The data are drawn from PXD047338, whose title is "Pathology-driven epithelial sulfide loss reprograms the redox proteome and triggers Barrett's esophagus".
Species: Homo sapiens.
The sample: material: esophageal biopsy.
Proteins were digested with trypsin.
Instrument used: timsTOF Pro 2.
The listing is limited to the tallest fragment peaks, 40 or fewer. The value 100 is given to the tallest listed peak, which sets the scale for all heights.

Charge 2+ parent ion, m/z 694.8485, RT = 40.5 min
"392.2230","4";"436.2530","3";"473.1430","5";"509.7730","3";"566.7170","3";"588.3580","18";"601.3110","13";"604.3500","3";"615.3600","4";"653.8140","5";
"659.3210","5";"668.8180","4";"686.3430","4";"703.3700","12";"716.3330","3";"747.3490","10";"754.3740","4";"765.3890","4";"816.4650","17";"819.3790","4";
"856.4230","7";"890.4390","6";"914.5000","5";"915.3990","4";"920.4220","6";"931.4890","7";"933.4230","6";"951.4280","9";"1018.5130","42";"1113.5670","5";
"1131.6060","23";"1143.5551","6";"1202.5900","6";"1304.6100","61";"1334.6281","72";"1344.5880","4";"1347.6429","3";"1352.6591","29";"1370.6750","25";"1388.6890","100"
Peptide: EQISDIDDAVRK (confidence 99%)
Formula: C57H97N17O23
Precursor error: -8.5 ppm
Matched intensity: 23%
Backbone bonds with an ion: 6 of 11
Source protein: Activated RNA polymerase II transcriptional coactivator p15 (SUB1, P53999)
Stretches of unproven order: E1-Q2, D8-K12
Fragment matches:
m/z 509.7730: y9^2
m/z 588.3580: y5
m/z 686.3430: b6
m/z 703.3700: y6
m/z 816.4650: y7
m/z 931.4890: y8
m/z 1018.5130: y9
m/z 1131.6060: y10